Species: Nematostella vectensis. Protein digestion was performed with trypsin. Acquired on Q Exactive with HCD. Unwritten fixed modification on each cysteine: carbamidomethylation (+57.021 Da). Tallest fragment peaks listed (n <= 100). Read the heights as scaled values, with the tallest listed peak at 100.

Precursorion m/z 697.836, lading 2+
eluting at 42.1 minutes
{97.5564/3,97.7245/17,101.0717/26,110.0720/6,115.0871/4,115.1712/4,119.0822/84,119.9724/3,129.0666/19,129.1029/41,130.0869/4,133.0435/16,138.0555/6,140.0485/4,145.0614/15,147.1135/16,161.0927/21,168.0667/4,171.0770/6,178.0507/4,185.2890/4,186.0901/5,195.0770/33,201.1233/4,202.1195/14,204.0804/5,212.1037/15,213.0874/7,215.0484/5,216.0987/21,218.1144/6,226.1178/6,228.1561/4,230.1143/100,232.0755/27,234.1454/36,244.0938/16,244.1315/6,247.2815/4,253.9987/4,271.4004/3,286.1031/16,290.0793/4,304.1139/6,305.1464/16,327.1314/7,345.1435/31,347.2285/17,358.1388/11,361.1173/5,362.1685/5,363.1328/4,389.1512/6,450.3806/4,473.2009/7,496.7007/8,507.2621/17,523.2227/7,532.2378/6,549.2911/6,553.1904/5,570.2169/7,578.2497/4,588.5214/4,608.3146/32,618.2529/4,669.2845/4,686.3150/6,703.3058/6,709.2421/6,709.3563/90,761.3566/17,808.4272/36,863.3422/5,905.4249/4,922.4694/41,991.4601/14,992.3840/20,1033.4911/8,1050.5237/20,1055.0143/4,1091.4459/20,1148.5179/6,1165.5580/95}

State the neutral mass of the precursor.
Computed: 1393.657 Da. Method: (m/z − 1.00728) × 2.

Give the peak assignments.
101.0717 [immonium Q] | 129.1029 [y1-H2O+] | 130.0869 [y1-NH3+] | 133.0435 [immonium C(cam)] | 147.1135 [y1+] | 201.1233 [internal-VT] | 202.1195 [a2+] | 212.1037 [b2-H2O+] | 213.0874 [b2-NH3+] | 216.0987 [internal-QD-CO] | 230.1143 [b2+] | 234.1454 [y2+] | 244.0938 [internal-QD] | 327.1314 [b3-H2O+] | 345.1435 [b3+] | 347.2285 [y3+] | 358.1388 [internal-DQN] | 363.1328 [internal-TTC] | 473.2009 [b4+] | 507.2621 [y4+] | 570.2169 [b5-NH3+] | 608.3146 [y5+] | 669.2845 [b6-NH3+] | 686.3150 [b6+] | 709.3563 [y6+] | 808.4272 [y7+] | 922.4694 [y8+] | 1050.5237 [y9+] | 1165.5580 [y10+]

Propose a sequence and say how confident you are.
TQDQNVTTCLSK
P(correct): 99%
Also possible: none

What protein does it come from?
Uncharacterized protein (NEMVEDRAFT_v1g243995, A7SAL8), residues 181 to 192.

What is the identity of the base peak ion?
Ion: b2+. m/z: 230.1143. Corresponds to the first 2 residues (TQ), charge 1+.

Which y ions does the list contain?
y1, y2, y3, y4, y5, y6, y7, y8, y9 and y10.

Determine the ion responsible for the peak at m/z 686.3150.
For m/z 686.3150, the assignment is b6+: the first 6 residues (TQDQNV), charge 1+.